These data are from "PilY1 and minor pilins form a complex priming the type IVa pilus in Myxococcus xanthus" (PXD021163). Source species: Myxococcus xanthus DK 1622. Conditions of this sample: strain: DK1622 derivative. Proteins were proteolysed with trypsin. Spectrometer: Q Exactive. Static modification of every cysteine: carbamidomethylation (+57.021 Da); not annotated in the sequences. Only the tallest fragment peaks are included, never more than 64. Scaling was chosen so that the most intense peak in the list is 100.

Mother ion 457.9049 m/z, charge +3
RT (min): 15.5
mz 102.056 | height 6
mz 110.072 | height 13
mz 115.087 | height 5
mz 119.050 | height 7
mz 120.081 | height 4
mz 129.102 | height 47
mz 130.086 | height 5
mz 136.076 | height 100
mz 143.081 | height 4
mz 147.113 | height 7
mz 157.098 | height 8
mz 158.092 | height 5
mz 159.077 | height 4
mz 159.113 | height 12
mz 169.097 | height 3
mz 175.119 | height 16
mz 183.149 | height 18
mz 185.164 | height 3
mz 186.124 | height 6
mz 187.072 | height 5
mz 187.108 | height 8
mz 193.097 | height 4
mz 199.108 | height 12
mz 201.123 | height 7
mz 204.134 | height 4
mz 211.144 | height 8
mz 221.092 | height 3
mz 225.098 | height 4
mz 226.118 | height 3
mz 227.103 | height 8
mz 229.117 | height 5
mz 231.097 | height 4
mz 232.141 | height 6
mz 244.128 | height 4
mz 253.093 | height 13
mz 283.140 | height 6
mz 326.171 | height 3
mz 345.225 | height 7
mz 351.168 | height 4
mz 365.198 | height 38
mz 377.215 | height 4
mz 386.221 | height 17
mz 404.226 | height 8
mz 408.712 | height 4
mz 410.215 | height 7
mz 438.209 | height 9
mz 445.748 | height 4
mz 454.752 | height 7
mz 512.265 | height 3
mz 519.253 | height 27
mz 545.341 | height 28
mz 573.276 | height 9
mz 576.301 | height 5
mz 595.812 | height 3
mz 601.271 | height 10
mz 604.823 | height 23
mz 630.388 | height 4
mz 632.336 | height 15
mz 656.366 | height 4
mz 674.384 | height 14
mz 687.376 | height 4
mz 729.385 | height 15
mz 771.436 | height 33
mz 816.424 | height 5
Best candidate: YGKDHPESLLGR
Certainty: confident
Could also be: none in contention
Modifications: none
Mass error: -1.0 ppm
Explained intensity: 55%
Source protein: Tetratricopeptide repeat protein (MXAN_5319, Q1D1K3)
Measured neutral mass: 1370.693 Da
Annotation:
mz 102.056 | height 6 | ion immonium E
mz 110.072 | height 13 | ion immonium H
mz 115.087 | height 5 | ion unassigned
mz 119.050 | height 7 | ion unassigned
mz 120.081 | height 4 | ion unassigned
mz 129.102 | height 47 | ion unassigned
mz 130.086 | height 5 | ion unassigned
mz 136.076 | height 100 | ion immonium Y
mz 143.081 | height 4 | ion unassigned
mz 147.113 | height 7 | ion unassigned
mz 157.098 | height 8 | ion unassigned
mz 158.092 | height 5 | ion y1-17
mz 159.077 | height 4 | ion unassigned
mz 159.113 | height 12 | ion unassigned
mz 169.097 | height 3 | ion unassigned
mz 175.119 | height 16 | ion y1
mz 183.149 | height 18 | ion unassigned
mz 185.164 | height 3 | ion unassigned
mz 186.124 | height 6 | ion internal GK
mz 187.072 | height 5 | ion unassigned
mz 187.108 | height 8 | ion unassigned
mz 193.097 | height 4 | ion a2
mz 199.108 | height 12 | ion internal PE-28
mz 201.123 | height 7 | ion internal SL
mz 204.134 | height 4 | ion unassigned
mz 211.144 | height 8 | ion unassigned
mz 221.092 | height 3 | ion b2
mz 225.098 | height 4 | ion internal DH-28
mz 226.118 | height 3 | ion unassigned
mz 227.103 | height 8 | ion internal PE
mz 229.117 | height 5 | ion unassigned
mz 231.097 | height 4 | ion unassigned
mz 232.141 | height 6 | ion y2
mz 244.128 | height 4 | ion internal KD
mz 253.093 | height 13 | ion internal DH
mz 283.140 | height 6 | ion unassigned
mz 326.171 | height 3 | ion unassigned
mz 345.225 | height 7 | ion y3
mz 351.168 | height 4 | ion unassigned
mz 365.198 | height 38 | ion unassigned
mz 377.215 | height 4 | ion y7-18^2
mz 386.221 | height 17 | ion y7^2
mz 404.226 | height 8 | ion unassigned
mz 408.712 | height 4 | ion unassigned
mz 410.215 | height 7 | ion unassigned
mz 438.209 | height 9 | ion internal GKDH
mz 445.748 | height 4 | ion y8-18^2
mz 454.752 | height 7 | ion y8^2
mz 512.265 | height 3 | ion y9^2
mz 519.253 | height 27 | ion unassigned
mz 545.341 | height 28 | ion y5
mz 573.276 | height 9 | ion a5
mz 576.301 | height 5 | ion unassigned
mz 595.812 | height 3 | ion y11-18^2
mz 601.271 | height 10 | ion b5
mz 604.823 | height 23 | ion y11^2
mz 630.388 | height 4 | ion unassigned
mz 632.336 | height 15 | ion unassigned
mz 656.366 | height 4 | ion unassigned
mz 674.384 | height 14 | ion y6
mz 687.376 | height 4 | ion unassigned
mz 729.385 | height 15 | ion unassigned
mz 771.436 | height 33 | ion y7
mz 816.424 | height 5 | ion unassigned